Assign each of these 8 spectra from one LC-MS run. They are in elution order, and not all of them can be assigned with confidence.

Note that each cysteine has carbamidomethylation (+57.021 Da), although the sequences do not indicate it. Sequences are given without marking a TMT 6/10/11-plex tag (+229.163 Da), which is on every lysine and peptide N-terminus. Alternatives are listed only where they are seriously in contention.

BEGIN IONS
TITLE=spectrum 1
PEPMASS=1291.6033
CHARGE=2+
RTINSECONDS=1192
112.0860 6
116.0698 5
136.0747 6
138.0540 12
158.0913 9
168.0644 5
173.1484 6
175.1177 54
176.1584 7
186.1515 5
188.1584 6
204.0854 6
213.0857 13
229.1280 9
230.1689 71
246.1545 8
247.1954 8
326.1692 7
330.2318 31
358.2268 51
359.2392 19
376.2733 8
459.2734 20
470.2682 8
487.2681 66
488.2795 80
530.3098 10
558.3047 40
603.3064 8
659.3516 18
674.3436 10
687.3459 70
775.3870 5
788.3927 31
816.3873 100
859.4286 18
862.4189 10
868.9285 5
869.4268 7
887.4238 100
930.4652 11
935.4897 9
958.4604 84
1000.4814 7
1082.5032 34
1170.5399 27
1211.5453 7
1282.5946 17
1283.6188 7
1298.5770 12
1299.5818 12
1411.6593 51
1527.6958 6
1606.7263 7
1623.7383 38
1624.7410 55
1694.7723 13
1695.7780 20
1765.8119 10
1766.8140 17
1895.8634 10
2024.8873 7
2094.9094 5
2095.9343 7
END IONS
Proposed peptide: QEAEEAAPDLSEGYSTADELAR as its M+1 isotope 99%
Neutral mass: 2581.192 Da (M+1 peak)
Fragment assignments: 175.1177 is y1 | 246.1545 is y2 | 359.2392 is y3 | 488.2795 is y4 | 603.3064 is y5 | 674.3436 is y6 | 775.3870 is y7 | 862.4189 is y8 | 1082.5032 is y10 | 1211.5453 is y11 | 1298.5770 is y12 | 1411.6593 is y13 | 1623.7383 is y15 | 1694.7723 is y16 | 1765.8119 is y17 | 358.2268 is b1 | 487.2681 is b2 | 558.3047 is b3 | 687.3459 is b4 | 816.3873 is b5 | 887.4238 is b6 | 958.4604 is b7 | 1170.5399 is b9 | 1283.6188 is b10 | 158.0913 is y1-NH3 | 229.1280 is y2-NH3 | 470.2682 is y4-H2O | 330.2318 is a1 | 459.2734 is a2 | 530.3098 is a3 | 659.3516 is a4 | 788.3927 is a5 | 859.4286 is a6 | 930.4652 is a7 | 1282.5946 is parent-NH3++ | 213.0857 is internal-PD | 326.1692 is internal-PDL | 112.0860 is R-NH3 immonium | 136.0747 is Y immonium | 230.1689 is intact tag | 1299.5818 is y12 isotope | 1624.7410 is y15 isotope | 1695.7780 is y16 isotope | 1766.8140 is y17 isotope

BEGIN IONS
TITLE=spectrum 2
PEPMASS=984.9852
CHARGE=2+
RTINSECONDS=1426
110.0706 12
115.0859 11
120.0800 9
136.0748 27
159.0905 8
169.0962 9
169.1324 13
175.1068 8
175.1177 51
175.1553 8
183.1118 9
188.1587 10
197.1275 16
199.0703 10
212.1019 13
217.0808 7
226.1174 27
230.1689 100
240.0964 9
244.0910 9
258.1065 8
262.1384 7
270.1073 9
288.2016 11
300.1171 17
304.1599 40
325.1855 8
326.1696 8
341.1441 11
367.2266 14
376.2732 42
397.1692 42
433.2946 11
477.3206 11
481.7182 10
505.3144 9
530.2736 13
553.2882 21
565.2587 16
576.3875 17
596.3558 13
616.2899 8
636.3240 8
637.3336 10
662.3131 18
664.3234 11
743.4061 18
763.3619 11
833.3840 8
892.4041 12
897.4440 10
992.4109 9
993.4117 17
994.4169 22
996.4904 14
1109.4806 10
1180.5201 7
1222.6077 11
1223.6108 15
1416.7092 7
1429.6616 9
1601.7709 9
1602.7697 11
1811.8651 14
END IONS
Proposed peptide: HGEIESNVNLQ(+0.98)VDER 30%; else HGEIESNVNLQVDER as its M+1 isotope 10%; else HGEIESNVN(+0.98)LQVDER 10%
Neutral mass: 1967.956 Da
Fragment assignments, taking the likeliest candidate: 175.1177 is y1 | 304.1599 is y2 | 1602.7697 is y14 | 367.2266 is b1 | 553.2882 is b3 | 996.4904 is b7 | 110.0706 is H immonium | 230.1689 is intact tag

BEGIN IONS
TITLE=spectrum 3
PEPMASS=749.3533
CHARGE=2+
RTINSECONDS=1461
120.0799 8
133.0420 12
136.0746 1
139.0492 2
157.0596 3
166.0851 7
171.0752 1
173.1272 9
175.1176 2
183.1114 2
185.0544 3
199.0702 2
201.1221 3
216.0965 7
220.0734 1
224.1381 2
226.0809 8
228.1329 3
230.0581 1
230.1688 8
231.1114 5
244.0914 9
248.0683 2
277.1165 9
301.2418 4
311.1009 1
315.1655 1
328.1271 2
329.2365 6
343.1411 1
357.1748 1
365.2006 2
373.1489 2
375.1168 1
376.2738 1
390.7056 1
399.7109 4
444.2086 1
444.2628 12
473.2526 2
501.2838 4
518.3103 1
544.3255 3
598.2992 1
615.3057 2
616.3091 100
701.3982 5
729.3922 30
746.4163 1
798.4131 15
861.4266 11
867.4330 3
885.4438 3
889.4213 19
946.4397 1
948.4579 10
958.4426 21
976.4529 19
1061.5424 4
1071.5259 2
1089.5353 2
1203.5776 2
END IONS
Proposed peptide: VDGDICSLNEF 99%
Neutral mass: 1496.692 Da
Fragment assignments: 166.0851 is y1 | 329.2365 is b1 | 444.2628 is b2 | 501.2838 is b3 | 616.3091 is b4 | 729.3922 is b5 | 889.4213 is b6 | 976.4529 is b7 | 1089.5353 is b8 | 1203.5776 is b9 | 277.1165 is y2-H2O | 598.2992 is b4-H2O | 958.4426 is b7-H2O | 1071.5259 is b8-H2O | 301.2418 is a1 | 701.3982 is a5 | 861.4266 is a6 | 948.4579 is a7 | 1061.5424 is a8 | 173.1272 is internal-SL-CO | 183.1114 is internal-SL-H2O | 201.1221 is internal-SL | 216.0965 is internal-NE-CO | 220.0734 is internal-CS-CO | 226.0809 is internal-NE-H2O | 228.1329 is internal-LN | 230.0581 is internal-CS-H2O | 244.0914 is internal-NE | 248.0683 is internal-CS | 315.1655 is internal-SLN | 357.1748 is internal-LNE | 444.2086 is internal-SLNE | 120.0799 is F immonium | 133.0420 is C(cam) immonium | 230.1688 is intact tag

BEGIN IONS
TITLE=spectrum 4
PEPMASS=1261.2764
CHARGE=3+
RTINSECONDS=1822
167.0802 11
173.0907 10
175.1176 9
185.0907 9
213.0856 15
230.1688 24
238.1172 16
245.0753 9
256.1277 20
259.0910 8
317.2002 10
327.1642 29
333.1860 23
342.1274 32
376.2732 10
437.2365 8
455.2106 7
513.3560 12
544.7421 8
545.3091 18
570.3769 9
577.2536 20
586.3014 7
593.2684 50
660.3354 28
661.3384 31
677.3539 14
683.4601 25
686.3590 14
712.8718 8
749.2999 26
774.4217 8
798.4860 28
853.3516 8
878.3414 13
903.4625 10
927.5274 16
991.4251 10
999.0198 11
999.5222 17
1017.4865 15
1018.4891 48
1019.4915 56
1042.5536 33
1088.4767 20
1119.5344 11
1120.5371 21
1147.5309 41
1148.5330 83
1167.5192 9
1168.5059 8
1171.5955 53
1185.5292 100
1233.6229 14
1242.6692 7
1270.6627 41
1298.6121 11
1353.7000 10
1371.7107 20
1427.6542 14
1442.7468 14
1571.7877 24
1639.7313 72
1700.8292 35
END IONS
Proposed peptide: LDNNTELSFFAN(+0.98)ALEEVCIETIEAGFM(+15.99)TK 30%; else LDNNTELSFFANALEEVCIETIEAGFM(+15.99)TK as its M+1 isotope 15%; else RKLESGDSGGAGAGGEGAEEENGGEQEAAPPRPR as its M+1 isotope 10%
Neutral mass: 3780.807 Da
Fragment assignments, taking the likeliest candidate: 376.2732 is y1 | 1242.6692 is y9 | 1371.7107 is y10 | 686.3590 is b4 | 1353.7000 is y10-H2O | 677.3539 is y10-H2O++ | 230.1688 is intact tag

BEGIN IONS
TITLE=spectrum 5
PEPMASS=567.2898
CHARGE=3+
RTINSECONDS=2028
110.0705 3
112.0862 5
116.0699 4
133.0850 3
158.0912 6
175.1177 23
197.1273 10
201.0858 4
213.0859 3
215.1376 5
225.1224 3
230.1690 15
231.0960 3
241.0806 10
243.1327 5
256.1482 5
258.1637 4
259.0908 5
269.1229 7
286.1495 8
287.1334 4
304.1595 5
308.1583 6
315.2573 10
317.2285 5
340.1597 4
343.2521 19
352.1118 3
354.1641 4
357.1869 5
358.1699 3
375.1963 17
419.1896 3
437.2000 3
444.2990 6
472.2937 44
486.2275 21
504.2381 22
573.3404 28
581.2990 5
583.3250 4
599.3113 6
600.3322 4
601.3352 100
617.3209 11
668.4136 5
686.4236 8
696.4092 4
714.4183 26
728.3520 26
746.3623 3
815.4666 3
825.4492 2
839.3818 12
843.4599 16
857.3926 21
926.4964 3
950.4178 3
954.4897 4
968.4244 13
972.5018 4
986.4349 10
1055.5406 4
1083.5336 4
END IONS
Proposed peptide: IEELEEE(-18.01)IEAER 30%; else IEELEEE(-18.01)LEAER 30%; else IEELEE(-18.01)EIEAER 25%
Neutral mass: 1698.848 Da
Fragment assignments, taking the likeliest candidate: 175.1177 is y1 | 304.1595 is y2 | 375.1963 is y3 | 504.2381 is y4 | 617.3209 is y5 | 728.3520 is y6 | 857.3926 is y7 | 986.4349 is y8 | 343.2521 is b1 | 472.2937 is b2 | 601.3352 is b3 | 714.4183 is b4 | 843.4599 is b5 | 972.5018 is b6 | 1083.5336 is b7 | 158.0912 is y1-NH3 | 286.1495 is y2-H2O | 287.1334 is y2-NH3 | 357.1869 is y3-H2O | 358.1699 is y3-NH3 | 486.2275 is y4-H2O | 599.3113 is y5-H2O | 839.3818 is y7-H2O | 968.4244 is y8-H2O | 583.3250 is b3-H2O | 696.4092 is b4-H2O | 825.4492 is b5-H2O | 954.4897 is b6-H2O | 315.2573 is a1 | 444.2990 is a2 | 573.3404 is a3 | 686.4236 is a4 | 815.4666 is a5 | 1055.5406 is a7 | 197.1273 is internal-E(-18.01)I-CO | 201.0858 is internal-EA | 213.0859 is internal-EE(-18.01)-CO | 215.1376 is internal-EL-CO | 225.1224 is internal-E(-18.01)I | 231.0960 is internal-EE-CO | 241.0806 is internal-EE(-18.01) | 243.1327 is internal-EL | 259.0908 is internal-EE | 354.1641 is internal-EE(-18.01)I | 112.0862 is R-NH3 immonium | 230.1690 is intact tag

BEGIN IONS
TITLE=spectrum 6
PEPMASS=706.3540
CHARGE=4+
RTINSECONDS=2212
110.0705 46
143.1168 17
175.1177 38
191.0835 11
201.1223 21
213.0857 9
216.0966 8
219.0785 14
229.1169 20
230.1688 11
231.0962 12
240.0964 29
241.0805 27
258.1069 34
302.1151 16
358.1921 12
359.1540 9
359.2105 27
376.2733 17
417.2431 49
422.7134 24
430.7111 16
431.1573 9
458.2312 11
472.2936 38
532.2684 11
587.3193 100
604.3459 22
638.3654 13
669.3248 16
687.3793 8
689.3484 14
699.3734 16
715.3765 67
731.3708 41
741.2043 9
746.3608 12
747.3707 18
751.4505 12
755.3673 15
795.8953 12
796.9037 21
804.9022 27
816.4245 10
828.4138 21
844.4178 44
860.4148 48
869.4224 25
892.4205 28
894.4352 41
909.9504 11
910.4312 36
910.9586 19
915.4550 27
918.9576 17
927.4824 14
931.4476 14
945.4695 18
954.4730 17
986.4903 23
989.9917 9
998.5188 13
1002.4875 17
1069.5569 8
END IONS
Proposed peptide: EIDQEAAVEVSQLRDP(+15.99)QHDLER 65%
Neutral mass: 2821.387 Da
Fragment assignments: 175.1177 is y1 | 417.2431 is y3 | 532.2684 is y4 | 669.3248 is y5 | 910.4312 is y7 | 755.3673 is y12++ | 804.9022 is y13++ | 869.4224 is y14++ | 918.9576 is y15++ | 954.4730 is y16++ | 989.9917 is y17++ | 359.2105 is b1 | 472.2936 is b2 | 587.3193 is b3 | 715.3765 is b4 | 844.4178 is b5 | 915.4550 is b6 | 986.4903 is b7 | 892.4205 is y7-H2O | 746.3608 is y12-H2O++ | 795.8953 is y13-H2O++ | 860.4148 is y14-H2O++ | 909.9504 is y15-H2O++ | 945.4695 is y16-H2O++ | 687.3793 is a4 | 816.4245 is a5 | 201.1223 is internal-ID-CO | 216.0966 is internal-SQ | 229.1169 is internal-ID | 240.0964 is internal-QE-H2O | 258.1069 is internal-QE | 110.0705 is H immonium | 230.1688 is intact tag

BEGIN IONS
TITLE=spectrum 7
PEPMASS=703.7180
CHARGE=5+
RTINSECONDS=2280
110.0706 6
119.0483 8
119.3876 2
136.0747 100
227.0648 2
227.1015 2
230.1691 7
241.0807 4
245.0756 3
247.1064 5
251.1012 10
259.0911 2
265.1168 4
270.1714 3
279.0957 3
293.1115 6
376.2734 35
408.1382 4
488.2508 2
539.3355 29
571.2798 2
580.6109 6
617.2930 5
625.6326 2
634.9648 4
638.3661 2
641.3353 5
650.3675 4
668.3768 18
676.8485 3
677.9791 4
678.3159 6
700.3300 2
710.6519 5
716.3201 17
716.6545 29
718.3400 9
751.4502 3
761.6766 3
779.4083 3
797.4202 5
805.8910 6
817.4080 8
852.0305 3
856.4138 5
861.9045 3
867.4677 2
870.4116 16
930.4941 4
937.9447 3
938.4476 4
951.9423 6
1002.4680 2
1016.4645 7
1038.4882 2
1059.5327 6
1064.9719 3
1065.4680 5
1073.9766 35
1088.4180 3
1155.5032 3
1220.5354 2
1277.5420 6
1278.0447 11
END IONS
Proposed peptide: EEETVLEHREEEYEDYEDYEEYK as its M+1 isotope 99%
Neutral mass: 3513.554 Da (M+1 peak)
Fragment assignments: 376.2734 is y1 | 539.3355 is y2 | 270.1714 is y2++ | 668.3768 is y3 | 797.4202 is y4 | 488.2508 is b2 | 617.2930 is b3 | 718.3400 is b4 | 817.4080 is b5 | 930.4941 is b6 | 1059.5327 is b7 | 676.8485 is b9++ | 805.8910 is b11++ | 870.4116 is b12++ | 580.6109 is b12+++ | 951.9423 is b13++ | 634.9648 is b13+++ | 1016.4645 is b14++ | 677.9791 is b14+++ | 1073.9766 is b15++ | 716.3201 is b15+++ | 1155.5032 is b16++ | 1277.5420 is b18++ | 852.0305 is b18+++ | 650.3675 is y3-H2O | 779.4083 is y4-H2O | 700.3300 is b4-H2O | 861.9045 is b12-NH3++ | 1064.9719 is b15-H2O++ | 1065.4680 is b15-NH3++ | 227.0648 is internal-ED-H2O | 241.0807 is internal-EE-H2O | 245.0756 is internal-ED | 251.1012 is internal-DY-CO | 259.0911 is internal-EE | 265.1168 is internal-EY-CO | 279.0957 is internal-DY | 293.1115 is internal-EY | 408.1382 is internal-YED | 110.0706 is H immonium | 136.0747 is Y immonium | 230.1691 is intact tag | 678.3159 is b14+++ isotope | 716.6545 is b15+++ isotope | 1278.0447 is b18++ isotope

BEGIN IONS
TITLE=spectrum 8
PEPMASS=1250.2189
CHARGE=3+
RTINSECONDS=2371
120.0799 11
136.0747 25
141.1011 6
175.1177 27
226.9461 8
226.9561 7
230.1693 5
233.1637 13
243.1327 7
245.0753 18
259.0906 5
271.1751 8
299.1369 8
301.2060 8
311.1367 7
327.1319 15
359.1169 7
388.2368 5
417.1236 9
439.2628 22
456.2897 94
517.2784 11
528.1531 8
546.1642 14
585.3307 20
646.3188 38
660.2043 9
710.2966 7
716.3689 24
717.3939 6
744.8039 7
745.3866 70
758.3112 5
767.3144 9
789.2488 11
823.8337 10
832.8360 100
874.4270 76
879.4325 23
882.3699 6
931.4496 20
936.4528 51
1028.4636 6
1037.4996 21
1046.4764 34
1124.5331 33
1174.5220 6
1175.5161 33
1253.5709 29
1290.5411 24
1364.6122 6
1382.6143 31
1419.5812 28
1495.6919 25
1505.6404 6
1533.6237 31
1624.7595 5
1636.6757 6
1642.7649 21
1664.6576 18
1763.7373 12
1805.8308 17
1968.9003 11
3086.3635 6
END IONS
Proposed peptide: ASEEVEGDEDENM(+15.99)VYYFLEESTGYMEPALR as its M+1 isotope 90%
Neutral mass: 3747.635 Da (M+1 peak)
Fragment assignments: 175.1177 is y1 | 456.2897 is y4 | 585.3307 is y5 | 716.3689 is y6 | 879.4325 is y7 | 936.4528 is y8 | 1037.4996 is y9 | 1124.5331 is y10 | 1253.5709 is y11 | 1382.6143 is y12 | 1495.6919 is y13 | 1642.7649 is y14 | 1805.8308 is y15 | 1968.9003 is y16 | 301.2060 is b1 | 388.2368 is b2 | 517.2784 is b3 | 646.3188 is b4 | 745.3866 is b5 | 874.4270 is b6 | 931.4496 is b7 | 1046.4764 is b8 | 1175.5161 is b9 | 1290.5411 is b10 | 1419.5812 is b11 | 1533.6237 is b12 | 271.1751 is y2-NH3 | 439.2628 is y4-NH3 | 1364.6122 is y12-H2O | 1624.7595 is y14-H2O | 1028.4636 is b8-H2O | 717.3939 is a5 | 1505.6404 is a12 | 243.1327 is internal-LE | 245.0753 is internal-DE | 259.0906 is internal-EE | 299.1369 is internal-YY-CO | 311.1367 is internal-YF | 327.1319 is internal-YY | 359.1169 is internal-DEN | 417.1236 is internal-GDED | 120.0799 is F immonium | 136.0747 is Y immonium | 230.1693 is intact tag

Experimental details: They suggest casein labelled with tandem mass tags (TMT) and measured in four runs, possibly as a method or standard test. Proteins were cut into peptides with trypsin. Fragmentation mode: HCD.